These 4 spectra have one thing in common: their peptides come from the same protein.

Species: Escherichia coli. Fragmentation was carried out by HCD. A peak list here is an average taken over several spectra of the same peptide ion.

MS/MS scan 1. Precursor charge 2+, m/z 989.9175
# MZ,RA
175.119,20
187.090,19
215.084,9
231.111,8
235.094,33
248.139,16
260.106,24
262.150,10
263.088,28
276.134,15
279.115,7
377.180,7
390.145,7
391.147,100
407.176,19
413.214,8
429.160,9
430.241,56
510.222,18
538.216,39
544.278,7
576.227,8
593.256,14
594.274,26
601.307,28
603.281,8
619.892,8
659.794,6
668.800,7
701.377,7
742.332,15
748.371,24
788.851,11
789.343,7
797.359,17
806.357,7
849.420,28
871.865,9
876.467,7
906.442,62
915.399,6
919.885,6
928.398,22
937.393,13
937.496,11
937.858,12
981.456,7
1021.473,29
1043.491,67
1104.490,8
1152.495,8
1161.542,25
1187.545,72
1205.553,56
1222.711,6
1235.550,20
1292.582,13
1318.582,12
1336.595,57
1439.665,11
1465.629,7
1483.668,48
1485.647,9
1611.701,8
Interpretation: MMQFM[+57.0215]TMDGTFGNPASR (probable); MMQFMTM[+57.0215]DGTFGNPASR (unlikely)
Peaks accounted for for the leading candidate: 175.119 -> y1 +R, 262.150 -> y2 +S, 430.241 -> y4 +PA, 544.278 -> y5 +N, 601.307 -> y6 +G, 748.371 -> y7 +F, 849.420 -> y8 +T, 906.442 -> y9 +G, 1021.473 -> y10 +D, 263.088 -> b2 +MM, 391.147 -> b3 +Q, 538.216 -> b4 +F, 413.214 -> y4-NH3, 1235.550 -> y12-H2O, 915.399 -> y16-H2O++, 235.094 -> a2, 510.222 -> a4, 407.176 -> int(MQF)

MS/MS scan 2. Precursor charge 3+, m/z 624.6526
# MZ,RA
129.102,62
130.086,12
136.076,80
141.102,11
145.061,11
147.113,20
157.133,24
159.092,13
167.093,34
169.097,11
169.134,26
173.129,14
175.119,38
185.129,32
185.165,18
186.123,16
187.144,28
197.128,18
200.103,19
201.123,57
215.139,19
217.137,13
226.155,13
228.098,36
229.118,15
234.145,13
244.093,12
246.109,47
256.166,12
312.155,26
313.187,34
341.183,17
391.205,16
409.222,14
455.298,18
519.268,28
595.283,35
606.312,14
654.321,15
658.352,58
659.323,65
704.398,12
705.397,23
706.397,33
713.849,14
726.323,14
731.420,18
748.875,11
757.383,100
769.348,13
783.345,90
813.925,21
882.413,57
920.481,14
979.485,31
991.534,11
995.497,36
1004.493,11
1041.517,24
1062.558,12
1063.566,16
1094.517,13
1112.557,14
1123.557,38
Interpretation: SGTLPVH[+57.0215]QIVGMGEAYR (confident)
Peaks accounted for: 175.119 -> y1 +R, 409.222 -> y3 +AY, 595.283 -> y5 +GE, 726.323 -> y6 +M, 783.345 -> y7 +G, 882.413 -> y8 +V, 995.497 -> y9 +I, 1123.557 -> y10 +Q, 659.323 -> y11++ +H[+57.0215], 757.383 -> y13++ +PV, 813.925 -> y14++ +L, 145.061 -> b2 +SG, 246.109 -> b3 +T, 391.205 -> y3-H2O, 748.875 -> y13-NH3++, 228.098 -> b3-H2O, 341.183 -> b4-H2O, 169.134 -> int(PV-CO), 187.144 -> int(TL-CO), 197.128 -> int(PV), 215.139 -> int(TL), 519.268 -> int(PVH[+57.0215]Q), 731.420 -> int(PVH[+57.0215]QIV), 136.076 -> immonium Y

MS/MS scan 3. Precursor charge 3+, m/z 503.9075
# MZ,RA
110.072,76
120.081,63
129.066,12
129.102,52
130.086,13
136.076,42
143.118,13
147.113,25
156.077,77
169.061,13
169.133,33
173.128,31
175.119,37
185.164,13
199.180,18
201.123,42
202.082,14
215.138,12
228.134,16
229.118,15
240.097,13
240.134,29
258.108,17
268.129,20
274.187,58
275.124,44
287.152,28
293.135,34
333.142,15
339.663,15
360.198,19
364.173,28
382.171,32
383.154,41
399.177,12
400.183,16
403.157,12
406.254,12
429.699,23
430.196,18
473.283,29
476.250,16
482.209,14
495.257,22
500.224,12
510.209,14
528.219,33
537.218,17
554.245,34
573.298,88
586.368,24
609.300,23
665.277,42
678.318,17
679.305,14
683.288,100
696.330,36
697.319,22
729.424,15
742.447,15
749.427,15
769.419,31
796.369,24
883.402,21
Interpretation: QGVDLNSIEW[+3.9949]AHH (confident)
Peaks accounted for: 156.077 -> y1 +H, 293.135 -> y2 +H, 364.173 -> y3 +A, 554.245 -> y4 +W[+3.9949], 683.288 -> y5 +E, 796.369 -> y6 +I, 883.402 -> y7 +S, 400.183 -> b4, 275.124 -> y2-H2O, 665.277 -> y5-H2O, 333.142 -> y5-H2O++, 169.061 -> b2-NH3, 268.129 -> b3-NH3, 382.171 -> b4-H2O, 383.154 -> b4-NH3, 495.257 -> b5-H2O, 609.300 -> b6-H2O, 696.330 -> b7-H2O, 697.319 -> b7-NH3, 399.177 -> int(W[+3.9949]AH), 430.196 -> int(DLNS), 528.219 -> int(EW[+3.9949]AH), 110.072 -> immonium H

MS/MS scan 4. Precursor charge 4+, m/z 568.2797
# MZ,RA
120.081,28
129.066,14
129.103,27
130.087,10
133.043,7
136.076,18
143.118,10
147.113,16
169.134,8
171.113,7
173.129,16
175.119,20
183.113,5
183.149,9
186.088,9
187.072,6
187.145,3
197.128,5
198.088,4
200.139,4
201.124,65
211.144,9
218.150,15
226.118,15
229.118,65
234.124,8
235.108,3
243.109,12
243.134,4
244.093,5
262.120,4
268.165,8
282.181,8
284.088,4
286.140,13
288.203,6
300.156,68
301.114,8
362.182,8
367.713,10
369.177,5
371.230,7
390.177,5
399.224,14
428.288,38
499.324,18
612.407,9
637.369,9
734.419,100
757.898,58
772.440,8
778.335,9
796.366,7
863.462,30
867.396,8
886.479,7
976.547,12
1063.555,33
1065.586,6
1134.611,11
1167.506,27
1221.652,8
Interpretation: DLAVSSGSAC[+57.0215]TSASLEPSYVLR (confident)
Peaks accounted for: 175.119 -> y1 +R, 288.203 -> y2 +L, 637.369 -> y5 +SYV, 734.419 -> y6 +P, 367.713 -> y6++, 863.462 -> y7 +E, 976.547 -> y8 +L, 1134.611 -> y10 +AS, 1221.652 -> y11 +S, 229.118 -> b2 +DL, 300.156 -> b3 +A, 399.224 -> b4 +V, 201.124 -> a2, 371.230 -> a4, 143.118 -> int(AV-CO), 171.113 -> int(AV), 243.134 -> int(LE), 133.043 -> immonium C(cam), 136.076 -> immonium Y

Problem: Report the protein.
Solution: Cysteine desulfurase IscS (iscS, P0A6B7).

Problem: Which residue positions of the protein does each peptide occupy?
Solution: MMQFMTMDGTFGNPASR (23-39), SGTLPVHQIVGMGEAYR (241-257), DLAVSSGSACTSASLEPSYVLR (319-340), QGVDLNSIEWAHH (392-404).

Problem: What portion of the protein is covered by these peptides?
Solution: 69/404 residues (17%).